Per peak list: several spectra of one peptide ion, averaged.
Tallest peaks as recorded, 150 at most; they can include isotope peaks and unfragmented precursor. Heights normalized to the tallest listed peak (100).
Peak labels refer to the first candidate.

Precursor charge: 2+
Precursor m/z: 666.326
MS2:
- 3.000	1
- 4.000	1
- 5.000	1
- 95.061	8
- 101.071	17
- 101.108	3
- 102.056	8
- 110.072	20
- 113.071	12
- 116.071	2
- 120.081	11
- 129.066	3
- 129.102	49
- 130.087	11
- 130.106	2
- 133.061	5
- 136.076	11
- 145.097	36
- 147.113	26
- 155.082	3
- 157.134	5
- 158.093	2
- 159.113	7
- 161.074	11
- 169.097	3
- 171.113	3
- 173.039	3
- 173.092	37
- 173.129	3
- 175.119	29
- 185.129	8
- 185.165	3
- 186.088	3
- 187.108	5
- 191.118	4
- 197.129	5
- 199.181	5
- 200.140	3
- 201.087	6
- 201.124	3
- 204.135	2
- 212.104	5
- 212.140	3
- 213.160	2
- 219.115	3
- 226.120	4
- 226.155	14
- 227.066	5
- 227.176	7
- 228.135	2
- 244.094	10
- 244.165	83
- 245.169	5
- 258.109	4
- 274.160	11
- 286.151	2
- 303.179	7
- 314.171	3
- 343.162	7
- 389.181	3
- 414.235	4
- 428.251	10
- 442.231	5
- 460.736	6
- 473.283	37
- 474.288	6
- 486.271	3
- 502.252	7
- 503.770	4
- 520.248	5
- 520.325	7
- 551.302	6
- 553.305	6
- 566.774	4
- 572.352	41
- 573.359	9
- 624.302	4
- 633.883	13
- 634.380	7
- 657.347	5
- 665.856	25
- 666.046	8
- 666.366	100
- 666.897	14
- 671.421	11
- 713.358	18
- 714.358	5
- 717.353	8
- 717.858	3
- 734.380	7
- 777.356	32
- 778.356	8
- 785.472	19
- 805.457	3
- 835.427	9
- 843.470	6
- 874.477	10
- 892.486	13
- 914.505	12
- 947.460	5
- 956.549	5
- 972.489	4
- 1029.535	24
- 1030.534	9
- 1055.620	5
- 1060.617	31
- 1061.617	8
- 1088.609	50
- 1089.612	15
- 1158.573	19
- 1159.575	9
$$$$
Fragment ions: 175.119 = y1 +R | 303.179 = y2 +Q | 473.283 = y4 +GL | 572.352 = y5 +V | 671.421 = y6 +V | 173.092 = b2 +TA | 158.093 = y1-NH3 | 286.151 = y2-NH3 | 155.082 = b2-H2O | 145.097 = a2 | 314.171 = internal N(+0.98)VV | 101.071 = imm. Q | 102.056 = imm. E | 474.288 = y4 isotope | 573.359 = y5 isotope
Peptide call: TAEDEN(+0.98)VVGLQR
Certainty: 99%
PTMs: deamidation on N6
Chemical formula: C54H90N16O23
Calculated monoisotopic mass: 1330.6365 Da
Bonds covered: 6 of 11
Organism: Escherichia coli

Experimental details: Sample organism: Escherichia coli. Fragmentation used: HCD.